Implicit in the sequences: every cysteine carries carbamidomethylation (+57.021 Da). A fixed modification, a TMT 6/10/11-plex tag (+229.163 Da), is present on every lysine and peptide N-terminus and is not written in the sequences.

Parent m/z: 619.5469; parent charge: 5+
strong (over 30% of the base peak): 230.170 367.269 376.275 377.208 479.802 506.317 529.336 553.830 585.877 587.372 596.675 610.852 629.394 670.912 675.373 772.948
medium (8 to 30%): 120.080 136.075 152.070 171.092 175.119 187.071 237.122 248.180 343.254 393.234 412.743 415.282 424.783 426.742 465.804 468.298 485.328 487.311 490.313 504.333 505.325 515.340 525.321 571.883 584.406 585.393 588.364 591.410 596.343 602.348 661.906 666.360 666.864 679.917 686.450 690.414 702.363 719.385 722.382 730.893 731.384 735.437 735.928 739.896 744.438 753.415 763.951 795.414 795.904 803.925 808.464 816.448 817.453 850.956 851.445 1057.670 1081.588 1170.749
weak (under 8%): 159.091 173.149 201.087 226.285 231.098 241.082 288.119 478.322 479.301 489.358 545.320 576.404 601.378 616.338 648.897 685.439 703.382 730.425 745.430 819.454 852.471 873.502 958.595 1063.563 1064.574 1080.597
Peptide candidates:
* KLEEVLSTEGAEENGNSDKK (0.99)
PTMs: only the fixed ones
Chemical formula: C121[13C]16H229N29[15N]4O46
Intensity explained: 55%
Neutral mass: 3092.698 Da
Assigned peaks: [(187.071, "internal EG"), (201.087, "internal AE"), (230.170, "intact tag"), (231.098, "internal TE"), (288.119, "internal TEG"), (367.269, "y2++"), (376.275, "y1+"), (415.282, "b3++"), (424.783, "y3++"), (468.298, "y4++"), (479.802, "b4++"), (525.321, "y5++"), (529.336, "b5++"), (545.320, "y6-NH3++"), (553.830, "y6++"), (585.877, "b6++"), (610.852, "y7++"), (629.394, "b7++"), (666.864, "y8-NH3++"), (670.912, "b8-H2O++"), (675.373, "y8++"), (679.917, "b8++"), (730.893, "y9-H2O++"), (731.384, "y9-NH3++"), (735.437, "b9-H2O++"), (735.928, "b9-NH3++"), (739.896, "y9++"), (744.438, "b9++"), (763.951, "b10-H2O++"), (772.948, "b10++"), (795.414, "y11-NH3++"), (803.925, "y11++"), (808.464, "b11++"), (958.595, "b4+"), (1057.670, "b5+"), (1170.749, "b6+")]

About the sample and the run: Species of origin: Homo sapiens. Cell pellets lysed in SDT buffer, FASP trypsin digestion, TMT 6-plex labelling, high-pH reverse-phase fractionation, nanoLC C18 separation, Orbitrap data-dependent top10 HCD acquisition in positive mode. Recorded for this sample: strain: SaOS-2; material: osteosarcoma cells; tmt mix: MST4 overexpression and empty vector control, three replicates each. The protease here was trypsin. How were the spectra acquired? On Orbitrap Fusion, using HCD.